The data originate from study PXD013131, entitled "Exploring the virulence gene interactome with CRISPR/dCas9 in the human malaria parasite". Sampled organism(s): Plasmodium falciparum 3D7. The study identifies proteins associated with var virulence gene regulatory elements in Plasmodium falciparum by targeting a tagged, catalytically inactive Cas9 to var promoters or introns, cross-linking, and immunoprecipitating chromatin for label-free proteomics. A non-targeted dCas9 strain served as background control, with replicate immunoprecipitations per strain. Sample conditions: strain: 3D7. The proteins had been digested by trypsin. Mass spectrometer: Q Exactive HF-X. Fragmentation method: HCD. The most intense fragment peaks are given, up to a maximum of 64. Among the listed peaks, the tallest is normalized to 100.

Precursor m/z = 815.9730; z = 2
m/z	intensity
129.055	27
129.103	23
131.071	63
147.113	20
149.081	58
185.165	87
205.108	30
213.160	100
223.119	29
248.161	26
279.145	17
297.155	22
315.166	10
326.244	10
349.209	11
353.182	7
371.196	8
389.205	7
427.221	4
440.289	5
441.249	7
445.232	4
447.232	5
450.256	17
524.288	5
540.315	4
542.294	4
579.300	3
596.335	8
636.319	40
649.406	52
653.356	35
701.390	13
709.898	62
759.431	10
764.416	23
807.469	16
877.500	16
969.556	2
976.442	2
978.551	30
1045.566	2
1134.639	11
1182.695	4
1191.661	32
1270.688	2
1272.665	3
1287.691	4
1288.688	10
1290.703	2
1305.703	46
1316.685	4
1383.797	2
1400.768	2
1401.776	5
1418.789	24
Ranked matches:
1) LVINGK[Formyl]TLKGETTTK - 90%
Elemental formula: C71H127N19O24; Calculated monoisotopic mass: 1629.9301 Da; Precursor mass error: +0.8 ppm; Bond coverage: 14 of 14; Taxon: Streptococcus sp.; Stretches of unproven order: none
Identified fragments: 213.160 (b_2), 185.165 (a_2), 709.898 (y_13²⁺), 1305.703 (y_12), 636.319 (y_6), 653.356 (y_12²⁺), 1191.661 (y_11), 978.551 (y_9), 248.161 (y_2), 1418.789 (y_13), 764.416 (y_7), 129.103 (y_1-H2O), 297.155 (int. GK[Formyl]T-H2O), 147.113 (y_1), 450.256 (y_4), 877.500 (y_8), 807.469 (prec-NH3²⁺), 701.390 (y_13-NH3²⁺), 349.209 (y_3), 1134.639 (y_10), 315.166 (int. GK[Formyl]T), 759.431 (y_14²⁺), 326.244 (b_3), 1288.688 (y_12-NH3), 596.335 (y_11²⁺), 441.249 (int. INGK[Formyl]), 440.289 (b_4), 1287.691 (y_12-H2O), 579.300 (y_5), 1383.797 (b_13), 1400.768 (y_13-H2O)